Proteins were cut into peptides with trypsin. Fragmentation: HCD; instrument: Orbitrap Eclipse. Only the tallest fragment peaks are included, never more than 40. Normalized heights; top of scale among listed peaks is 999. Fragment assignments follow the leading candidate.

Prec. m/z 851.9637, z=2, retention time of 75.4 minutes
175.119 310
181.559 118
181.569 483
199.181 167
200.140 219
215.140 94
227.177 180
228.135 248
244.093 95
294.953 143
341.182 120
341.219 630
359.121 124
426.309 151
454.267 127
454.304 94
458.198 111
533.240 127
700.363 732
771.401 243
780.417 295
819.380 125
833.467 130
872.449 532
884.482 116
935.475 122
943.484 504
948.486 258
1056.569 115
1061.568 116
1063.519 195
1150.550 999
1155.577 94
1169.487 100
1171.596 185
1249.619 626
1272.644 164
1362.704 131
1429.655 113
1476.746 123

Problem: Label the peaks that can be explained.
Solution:
- y1, 175.12
- a2, 199.18
- internal-LN-CO, 200.14
- b2, 227.18
- internal-LN, 228.14
- b3, 341.22
- a4, 426.31
- b4, 454.30
- y7, 833.47
- y8, 948.49
- y9, 1063.52
- y10, 1150.55
- y11, 1249.62
- y12, 1362.70
- y13, 1476.75

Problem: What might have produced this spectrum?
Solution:
1) LLNIVSDDNFALNVR (very high)